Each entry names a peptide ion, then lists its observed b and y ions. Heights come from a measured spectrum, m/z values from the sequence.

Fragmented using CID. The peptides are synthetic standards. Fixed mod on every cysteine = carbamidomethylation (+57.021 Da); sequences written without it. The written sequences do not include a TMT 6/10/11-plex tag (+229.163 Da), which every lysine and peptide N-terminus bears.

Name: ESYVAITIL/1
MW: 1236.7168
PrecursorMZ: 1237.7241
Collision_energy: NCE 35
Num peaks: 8
446.245 4 b(2)
609.308 18 b(3)
708.377 35 b(4)
779.414 76 b(5)
879.519 51 y(8)
892.498 100 b(6)
993.545 71 b(7)
1106.630 39 b(8)

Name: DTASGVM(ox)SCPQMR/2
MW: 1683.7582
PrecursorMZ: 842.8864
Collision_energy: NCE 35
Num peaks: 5
345.197 33 b(1)
760.404 67 b(6)
778.333 100 y(6)
1154.502 33 b(9)
1340.576 33 y(12)

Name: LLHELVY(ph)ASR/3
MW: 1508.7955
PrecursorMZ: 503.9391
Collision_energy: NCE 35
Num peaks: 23
175.119 2 y(1)
262.151 3 y(2)
297.202 35 b(3) 2+
333.188 7 y(3)
338.147 15 y(5) 2+
343.254 5 b(1)
361.724 100 b(4) 2+
394.689 9 y(6) 2+
418.266 68 b(5) 2+
456.338 28 b(2)
459.210 3 y(7) 2+
467.800 14 b(6) 2+
527.740 3 y(8) 2+
576.218 40 y(4)
589.315 11 b(7) 2+
593.397 27 b(3)
624.833 4 b(8) 2+
668.349 2 b(9) 2+
675.286 48 y(5)
722.440 9 b(4)
788.370 31 y(6)
835.524 2 b(5)
917.413 5 y(7)

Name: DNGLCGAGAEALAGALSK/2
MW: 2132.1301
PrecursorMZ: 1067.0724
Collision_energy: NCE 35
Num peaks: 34
345.197 20 b(1)
376.276 24 y(1)
459.240 14 b(2)
463.308 55 y(2)
516.262 24 b(3)
576.392 44 y(3)
629.346 48 b(4)
647.429 23 y(4)
704.450 94 y(5)
775.488 100 y(6)
789.376 44 b(5)
846.398 43 b(6)
888.572 58 y(7)
917.435 74 b(7)
959.609 82 y(8)
974.456 37 b(8)
1045.493 40 b(9)
1088.651 37 y(9)
1159.688 24 y(10)
1174.536 85 b(10)
1216.710 80 y(11)
1245.573 69 b(11)
1287.747 22 y(12)
1344.768 58 y(13)
1358.657 67 b(12)
1429.694 53 b(13)
1486.716 20 b(14)
1504.799 45 y(14)
1557.753 34 b(15)
1617.883 6 y(15)
1670.837 25 b(16)
1674.905 14 y(16)
1757.869 12 b(17)
1788.948 21 y(17)

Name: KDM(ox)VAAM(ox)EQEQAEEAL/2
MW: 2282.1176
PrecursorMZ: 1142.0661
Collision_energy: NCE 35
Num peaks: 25
532.261 2 y(5)
587.428 11 b(1)
660.320 6 y(6)
683.859 6 b(8) 2+
702.455 58 b(2)
747.888 3 b(9) 2+
812.410 26 b(10) 2+
849.490 6 b(3)
876.439 34 b(11) 2+
911.958 25 b(12) 2+
917.421 3 y(8)
948.559 12 b(4)
976.479 69 b(13) 2+
1019.596 17 b(5)
1041.000 95 b(14) 2+
1046.464 5 y(9)
1076.519 100 b(15) 2+
1090.633 14 b(6)
1193.499 3 y(10)
1237.668 9 b(7)
1335.573 3 y(12)
1366.711 6 b(8)
1494.770 5 b(9)
1581.677 6 y(14)
1623.812 5 b(10)

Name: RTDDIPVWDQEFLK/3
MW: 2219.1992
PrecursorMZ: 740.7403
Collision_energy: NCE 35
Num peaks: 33
244.163 1 b(2) 2+
301.677 9 b(3) 2+
359.190 24 b(4) 2+
376.276 26 y(1)
415.732 6 b(5) 2+
447.268 1 y(5) 2+
464.258 9 b(6) 2+
489.360 26 y(2)
513.793 11 b(7) 2+
597.821 1 y(7) 2+
602.346 3 b(3)
606.832 14 b(8) 2+
636.428 30 y(3)
664.346 100 b(9) 2+
695.882 13 y(9) 2+
717.373 15 b(4)
728.375 11 b(10) 2+
752.424 6 y(10) 2+
765.471 14 y(4)
792.896 32 b(11) 2+
830.457 15 b(5)
866.431 28 b(12) 2+
867.451 6 y(12) 2+
893.529 25 y(5)
922.973 7 b(13) 2+
1008.556 10 y(6)
1026.578 9 b(7)
1194.636 5 y(7)
1212.657 4 b(8)
1293.704 1 y(8)
1327.684 2 b(9)
1390.757 3 y(9)
1503.841 5 y(10)